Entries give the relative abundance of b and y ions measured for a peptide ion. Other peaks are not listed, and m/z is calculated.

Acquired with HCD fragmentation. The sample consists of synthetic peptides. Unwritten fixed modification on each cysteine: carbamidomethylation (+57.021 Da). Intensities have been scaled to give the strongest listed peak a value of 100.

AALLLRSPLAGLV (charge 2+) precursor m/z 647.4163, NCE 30
118.086 -- 9 (y1)
143.081 -- 14 (b2)
231.170 -- 37 (y2)
256.166 -- 29 (b3)
288.192 -- 10 (y3)
359.229 -- 7 (y4)
363.237 -- 12 (b7^2)
369.250 -- 14 (b4)
411.763 -- 28 (b8^2)
468.305 -- 7 (b9^2)
482.334 -- 7 (b5)
503.824 -- 8 (b10^2)
532.335 -- 17 (b11^2)
569.366 -- 7 (y6)
588.877 -- 2 (b12^2)
638.435 -- 23 (b6)
656.398 -- 4 (y7)
725.467 -- 100 (b7)
812.499 -- 15 (y8)
822.520 -- 89 (b8)
925.583 -- 23 (y9)
935.604 -- 30 (b9)
1006.641 -- 43 (b10)
1038.667 -- 16 (y10)
1063.662 -- 100 (b11)
1151.751 -- 4 (y11)
1176.746 -- 12 (b12)

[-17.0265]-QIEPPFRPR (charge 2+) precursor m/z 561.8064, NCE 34
175.119 -- 5 (y1)
225.123 -- 3 (b2)
272.172 -- 8 (y2)
336.701 -- 6 (y5^2)
354.166 -- 2 (b3)
385.227 -- 100 (y6^2)
428.273 -- 1 (y3)
449.748 -- 2 (y7^2)
451.219 -- 1 (b4)
575.341 -- 1 (y4)
672.394 -- 7 (y5)
769.447 -- 5 (y6)
851.441 -- 3 (b7)
948.494 -- 1 (b8)

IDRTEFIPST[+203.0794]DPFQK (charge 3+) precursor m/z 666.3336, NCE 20
147.113 -- 2 (y1)
381.693 -- 12 (b6^2)
438.235 -- 36 (b7^2)
486.761 -- 4 (b8^2)
519.293 -- 27 (y4)
530.277 -- 2 (b9^2)
561.769 -- 76 (y8^2)
615.310 -- 3 (b5)
618.311 -- 3 (y9^2)
634.320 -- 2 (y5)
762.378 -- 48 (b6)
875.462 -- 100 (b7)
1025.479 -- 3 (y7)
1122.531 -- 40 (y8)

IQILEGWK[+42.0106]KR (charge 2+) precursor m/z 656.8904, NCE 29
175.119 -- 10 (y1)
242.150 -- 100 (b2)
303.214 -- 3 (y2)
355.234 -- 38 (b3)
358.714 -- 1 (y5^2)
423.235 -- 3 (y6^2)
468.318 -- 6 (b4)
473.319 -- 8 (y3)
479.777 -- 11 (y7^2)
536.319 -- 35 (y8^2)
597.361 -- 2 (b5)
600.348 -- 27 (y9^2)
659.399 -- 9 (y4)
716.420 -- 51 (y5)
845.463 -- 57 (y6)
958.547 -- 80 (y7)
1071.631 -- 87 (y8)
1199.690 -- 3 (y9)

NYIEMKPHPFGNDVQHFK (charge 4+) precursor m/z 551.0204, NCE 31
147.113 -- 23 (y1)
187.104 -- 5 (y4^3)
278.114 -- 60 (b2)
294.181 -- 40 (y2)
329.687 -- 19 (y5^2)
391.198 -- 35 (b3)
396.865 -- 16 (y10^3)
431.240 -- 35 (y3)
472.733 -- 7 (y8^2)
474.902 -- 7 (y12^3)
517.600 -- 7 (y13^3)
520.240 -- 9 (b4)
546.267 -- 14 (y9^2)
559.299 -- 40 (y4)
561.280 -- 14 (y14^3)
594.793 -- 100 (y10^2)
604.295 -- 21 (y15^3)
629.308 -- 2 (b10^2)
636.633 -- 7 (b16^3)
641.989 -- 44 (y16^3)
658.367 -- 21 (y5)
663.323 -- 12 (y11^2)
696.344 -- 7 (y17^3)
711.849 -- 53 (y12^2)
772.354 -- 21 (b13^2)
775.897 -- 16 (y13^2)
841.417 -- 40 (y14^2)
887.437 -- 7 (y7)
905.938 -- 33 (y15^2)
944.458 -- 37 (y8)
1013.487 -- 7 (b8)
1091.527 -- 14 (y9)
1188.580 -- 37 (y10)
1422.691 -- 5 (y12)

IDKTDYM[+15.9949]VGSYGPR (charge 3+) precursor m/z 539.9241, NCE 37
175.119 -- 6 (y1)
229.118 -- 7 (b2)
246.632 -- 2 (y4^2)
272.172 -- 6 (y2)
329.193 -- 22 (y3)
357.213 -- 2 (b3)
368.679 -- 3 (b6^2)
442.197 -- 5 (b7^2)
458.261 -- 2 (b4)
492.257 -- 21 (y4)
573.288 -- 7 (b5)
579.289 -- 31 (y5)
636.310 -- 100 (y6)
695.327 -- 2 (y12^2)
735.378 -- 41 (y7)
736.351 -- 25 (b6)
752.840 -- 1 (y13^2)
882.414 -- 2 (y8)
883.387 -- 5 (b7)
1045.477 -- 1 (y9)
1160.504 -- 2 (y10)
1261.552 -- 2 (y11)

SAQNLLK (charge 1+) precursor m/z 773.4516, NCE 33
147.113 -- 11 (y1)
159.076 -- 11 (b2)
260.197 -- 20 (y2)
287.135 -- 26 (b3)
373.281 -- 26 (y3)
401.178 -- 90 (b4)
487.324 -- 31 (y4)
514.262 -- 100 (b5)
615.382 -- 13 (y5)
627.346 -- 13 (b6)
686.420 -- 4 (y6)

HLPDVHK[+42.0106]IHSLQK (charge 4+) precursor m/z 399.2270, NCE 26
147.113 -- 11 (y1)
251.150 -- 92 (b2)
275.171 -- 4 (y2)
306.677 -- 3 (y5^2)
344.870 -- 41 (y8^3)
350.182 -- 3 (b6^2)
363.219 -- 4 (y6^2)
373.873 -- 9 (b9^3)
377.893 -- 100 (y9^3)
388.255 -- 3 (y3)
402.884 -- 11 (b10^3)
435.235 -- 8 (b7^2)
440.579 -- 3 (b11^3)
448.272 -- 26 (y7^2)
448.586 -- 24 (y11^3)
463.230 -- 53 (b4)
475.287 -- 16 (y4)
483.265 -- 7 (b12^3)
486.281 -- 4 (y12^3)
491.777 -- 2 (b8^2)
516.801 -- 38 (y8^2)
560.307 -- 5 (b9^2)
562.298 -- 9 (b5)
566.335 -- 4 (y9^2)
603.823 -- 4 (b10^2)
612.346 -- 6 (y5)
623.849 -- 6 (y10^2)
672.375 -- 6 (y11^2)
725.430 -- 4 (y6)
869.463 -- 3 (b7)
895.536 -- 1 (y7)
982.547 -- 1 (b8)

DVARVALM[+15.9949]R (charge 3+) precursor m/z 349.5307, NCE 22
175.119 -- 2 (y1)
215.103 -- 5 (b2)
322.154 -- 3 (y2)
381.226 -- 3 (y6^2)
416.745 -- 100 (y7^2)
435.238 -- 4 (y3)
466.279 -- 3 (y8^2)
506.276 -- 3 (y4)
541.309 -- 1 (b5)
612.346 -- 1 (b6)

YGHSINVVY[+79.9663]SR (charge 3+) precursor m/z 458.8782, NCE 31
175.119 -- 7 (y1)
262.151 -- 9 (y2)
302.628 -- 8 (y4^2)
336.659 -- 4 (b6^2)
352.162 -- 1 (y5^2)
358.151 -- 6 (b3)
386.193 -- 1 (b7^2)
445.183 -- 6 (b4)
505.181 -- 100 (y3)
509.242 -- 2 (y8^2)
558.267 -- 7 (b5)
604.249 -- 73 (y4)
672.310 -- 26 (b6)
703.317 -- 12 (y5)
771.378 -- 16 (b7)
817.360 -- 2 (y6)

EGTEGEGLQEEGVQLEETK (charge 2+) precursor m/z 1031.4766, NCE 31
147.113 -- 16 (y1)
187.071 -- 31 (b2)
248.160 -- 65 (y2)
288.119 -- 36 (b3)
377.203 -- 45 (y3)
417.162 -- 19 (b4)
474.183 -- 11 (b5)
506.246 -- 81 (y4)
603.226 -- 12 (b6)
619.330 -- 75 (y5)
660.247 -- 11 (b7)
730.367 -- 34 (y13^2)
747.388 -- 80 (y6)
773.331 -- 18 (b8)
823.399 -- 5 (y15^2)
846.457 -- 21 (y7)
887.921 -- 2 (y16^2)
901.390 -- 12 (b9)
903.478 -- 100 (y8)
1030.432 -- 9 (b10)
1032.521 -- 91 (y9)
1159.475 -- 6 (b11)
1161.563 -- 81 (y10)
1216.496 -- 2 (b12)
1289.622 -- 58 (y11)
1315.565 -- 5 (b13)
1402.706 -- 16 (y12)
1459.728 -- 54 (y13)
1588.770 -- 6 (y14)
1645.792 -- 10 (y15)